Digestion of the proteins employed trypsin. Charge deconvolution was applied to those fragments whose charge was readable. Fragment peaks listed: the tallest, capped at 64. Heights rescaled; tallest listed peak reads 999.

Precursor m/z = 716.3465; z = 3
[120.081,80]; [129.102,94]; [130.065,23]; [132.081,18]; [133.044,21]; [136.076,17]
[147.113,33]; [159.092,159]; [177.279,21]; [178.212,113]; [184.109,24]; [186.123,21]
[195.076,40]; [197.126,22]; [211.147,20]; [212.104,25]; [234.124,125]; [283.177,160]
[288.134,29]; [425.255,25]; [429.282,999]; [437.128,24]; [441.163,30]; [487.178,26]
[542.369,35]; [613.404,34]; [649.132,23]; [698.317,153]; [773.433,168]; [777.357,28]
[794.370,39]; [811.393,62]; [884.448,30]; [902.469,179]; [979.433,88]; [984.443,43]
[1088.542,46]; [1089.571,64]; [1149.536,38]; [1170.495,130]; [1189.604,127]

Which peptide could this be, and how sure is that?
NPDGSLNLM(ox)TWEC(cam)AIPGKK
P(correct): 99%

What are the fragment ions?
129.102 (y_1-H2O), 133.044 (immonium C(cam)), 147.113 (y_1), 159.092 (immonium W), 184.109 (a_2), 186.123 (int(GK)), 195.076 (b_2-NH3), 212.104 (b_2), 283.177 (int(PGK)), 288.134 (int(TW)), 429.282 (y_4), 542.369 (y_5), 613.404 (y_6), 698.317 (b_7), 773.433 (y_7), 794.370 (b_8-NH3), 811.393 (b_8), 902.469 (y_8), 1088.542 (y_9), 1189.604 (y_10)

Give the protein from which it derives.
SFRICE_003562 (LOC118268950, A0A2H1VQQ8, Spodoptera frugiperda), residues 31 to 49.

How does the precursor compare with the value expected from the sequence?
Error in ppm: -0.5 (calculated m/z 716.3468).